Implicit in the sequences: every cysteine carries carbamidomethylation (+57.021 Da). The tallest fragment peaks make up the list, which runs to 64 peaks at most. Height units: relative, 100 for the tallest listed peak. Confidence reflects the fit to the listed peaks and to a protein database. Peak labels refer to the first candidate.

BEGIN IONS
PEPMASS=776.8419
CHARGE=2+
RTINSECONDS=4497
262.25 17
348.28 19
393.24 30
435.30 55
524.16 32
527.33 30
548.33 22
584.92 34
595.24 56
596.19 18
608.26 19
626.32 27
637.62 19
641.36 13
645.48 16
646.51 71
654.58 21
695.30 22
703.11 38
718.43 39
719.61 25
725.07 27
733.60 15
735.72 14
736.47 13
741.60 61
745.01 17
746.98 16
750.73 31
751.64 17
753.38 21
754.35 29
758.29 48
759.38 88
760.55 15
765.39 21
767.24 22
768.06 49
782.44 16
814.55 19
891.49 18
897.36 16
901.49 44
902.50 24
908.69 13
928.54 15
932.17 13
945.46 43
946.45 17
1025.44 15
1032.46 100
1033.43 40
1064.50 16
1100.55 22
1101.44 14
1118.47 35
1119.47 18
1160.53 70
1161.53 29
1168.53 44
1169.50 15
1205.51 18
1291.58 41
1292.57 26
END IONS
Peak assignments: 348.28: y(3) +SNK | 435.30: y(4) +S | 548.33: y(5) +I | 695.30: y(6) +M[Oxidation] | 782.44: y(7) +S | 945.46: y(8) +Y | 1032.46: y(9) +S | 1160.53: y(10) +Q | 1291.58: y(11) +M | 646.51: y(11)^2+ | 262.25: b(2) +NF | 393.24: b(3) +M | 608.26: b(5) +QS | 1118.47: b(9) | 1205.51: b(10) +S | 765.39: y(7)-17 | 753.38: b(6)-18 | 754.35: b(6)-17 | 1100.55: b(9)-18 | 768.06: precursor-18^2+ | 946.45: y(8) isotope | 1033.43: y(9) isotope | 1119.47: b(9) isotope | 1161.53: y(10) isotope
Peptide call: NFMQSYSM[Oxidation]ISSNK
Match confidence: high, 99%
Could also be: none
Calculated monoisotopic mass: 1551.6698 Da | Cleavages seen: 9 of 12 | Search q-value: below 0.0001 | Neutral mass: 1551.669 Da

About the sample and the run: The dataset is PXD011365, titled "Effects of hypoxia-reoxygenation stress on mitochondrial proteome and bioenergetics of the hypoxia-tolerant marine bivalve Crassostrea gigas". The sample was sourced from Magallana gigas. Enzyme: trypsin. Acquired with CID fragmentation. Fragment m/z values are accurate only to about 0.5.